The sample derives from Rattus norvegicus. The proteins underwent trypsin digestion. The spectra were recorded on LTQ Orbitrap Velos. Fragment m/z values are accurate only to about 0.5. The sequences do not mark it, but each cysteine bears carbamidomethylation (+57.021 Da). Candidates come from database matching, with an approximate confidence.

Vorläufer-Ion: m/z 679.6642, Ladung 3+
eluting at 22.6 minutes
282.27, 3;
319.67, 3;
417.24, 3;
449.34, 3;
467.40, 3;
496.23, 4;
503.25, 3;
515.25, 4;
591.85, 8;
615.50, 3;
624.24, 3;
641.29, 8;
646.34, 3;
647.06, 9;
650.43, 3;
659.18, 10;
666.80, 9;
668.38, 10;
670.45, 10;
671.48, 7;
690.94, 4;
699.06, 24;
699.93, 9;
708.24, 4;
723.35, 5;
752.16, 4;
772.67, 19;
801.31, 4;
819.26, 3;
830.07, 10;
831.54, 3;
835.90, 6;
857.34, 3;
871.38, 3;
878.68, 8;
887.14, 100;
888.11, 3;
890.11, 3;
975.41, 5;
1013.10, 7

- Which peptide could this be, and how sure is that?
  TYNDFGTQAHTGQLQSIR (firm, 99%)

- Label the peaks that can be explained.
  503.25	y4
591.85	y16+++
624.24	b5-NH3
641.29	b5
647.06	b12++
670.45	y12++
699.06	y13++
772.67	y14++
801.31	y7
830.07	y15++
887.14	y16++